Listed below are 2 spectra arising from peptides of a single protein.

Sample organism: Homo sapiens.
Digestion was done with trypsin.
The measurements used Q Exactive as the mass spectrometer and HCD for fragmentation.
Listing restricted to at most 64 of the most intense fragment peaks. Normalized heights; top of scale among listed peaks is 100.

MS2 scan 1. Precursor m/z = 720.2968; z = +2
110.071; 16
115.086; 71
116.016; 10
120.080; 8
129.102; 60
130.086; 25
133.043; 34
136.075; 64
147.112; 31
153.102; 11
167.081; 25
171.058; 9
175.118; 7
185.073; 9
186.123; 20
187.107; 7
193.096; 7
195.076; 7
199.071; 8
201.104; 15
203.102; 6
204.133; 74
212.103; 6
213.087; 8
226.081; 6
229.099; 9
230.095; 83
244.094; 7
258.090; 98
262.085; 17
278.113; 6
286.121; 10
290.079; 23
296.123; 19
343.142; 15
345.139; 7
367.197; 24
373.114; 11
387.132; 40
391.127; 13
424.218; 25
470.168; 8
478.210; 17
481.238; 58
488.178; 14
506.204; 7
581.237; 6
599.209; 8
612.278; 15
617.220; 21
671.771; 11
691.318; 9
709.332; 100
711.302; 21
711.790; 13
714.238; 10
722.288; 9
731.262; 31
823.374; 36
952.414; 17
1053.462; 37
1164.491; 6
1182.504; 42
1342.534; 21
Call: PC[+57.0215]ETENPMGGYGK, probability 0.99
Peaks accounted for: y1-H2O (129.102) | y1-NH3 (130.086) | imm. C(cam) (133.043) | imm. Y (136.075) | y1 (147.112) | y2-H2O (186.123) | y2-NH3 (187.107) | PM-CO internal (201.104) | y2 (204.133) | NP internal (212.103) | PM internal (229.099) | a2 (230.095) | b2 (258.090) | C[+57.0215]E-CO internal (262.085) | GGY internal (278.113) | PMG internal (286.121) | C[+57.0215]E internal (290.079) | NPM internal (343.142) | TEN internal (345.139) | y3 (367.197) | C[+57.0215]ET-H2O internal (373.114) | b3 (387.132) | C[+57.0215]ET internal (391.127) | y4 (424.218) | b4-H2O (470.168) | y5 (481.238) | b4 (488.178) | PMGGY internal (506.204) | b5-H2O (599.209) | y6 (612.278) | b5 (617.220) | y12++ (671.771) | y7 (709.332) | prec-NH3++ (711.790) | b6-NH3 (714.238) | b6 (731.262) | y8 (823.374) | y9 (952.414) | y10 (1053.462) | y11-H2O (1164.491) | y11 (1182.504) | y12 (1342.534)

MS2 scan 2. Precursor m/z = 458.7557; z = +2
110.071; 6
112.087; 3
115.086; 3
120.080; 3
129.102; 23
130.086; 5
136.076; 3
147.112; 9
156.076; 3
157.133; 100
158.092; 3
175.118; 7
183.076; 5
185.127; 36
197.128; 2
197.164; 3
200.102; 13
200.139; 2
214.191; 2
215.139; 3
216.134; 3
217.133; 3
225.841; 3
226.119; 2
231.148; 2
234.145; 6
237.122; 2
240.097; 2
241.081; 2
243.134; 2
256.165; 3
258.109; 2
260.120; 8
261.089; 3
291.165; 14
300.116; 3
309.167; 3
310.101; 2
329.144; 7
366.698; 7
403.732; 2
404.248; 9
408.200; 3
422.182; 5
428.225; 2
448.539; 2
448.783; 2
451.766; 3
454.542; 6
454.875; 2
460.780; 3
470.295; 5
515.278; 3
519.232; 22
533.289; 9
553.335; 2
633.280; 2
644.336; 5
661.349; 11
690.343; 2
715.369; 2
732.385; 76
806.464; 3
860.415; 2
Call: AIAQELGSK, probability 0.99
Peaks accounted for: y1-H2O (129.102) | y1-NH3 (130.086) | y1 (147.112) | a2 (157.133) | b2 (185.127) | AQ internal (200.102) | EL-CO internal (215.139) | y2-H2O (216.134) | y2 (234.145) | QE-H2O internal (240.097) | EL internal (243.134) | b3 (256.165) | QE internal (258.109) | y3 (291.165) | AQE internal (329.144) | y7++ (366.698) | y4 (404.248) | y5-H2O (515.278) | y5 (533.289) | y6 (661.349) | y7-NH3 (715.369) | y7 (732.385)

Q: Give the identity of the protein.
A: RuvB-like 1 (RUVBL1, Q9Y265).

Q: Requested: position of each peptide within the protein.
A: AIAQELGSK (82-90), PCETENPMGGYGK (140-152).

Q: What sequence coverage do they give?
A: In residues: 22 of 456, or 5%.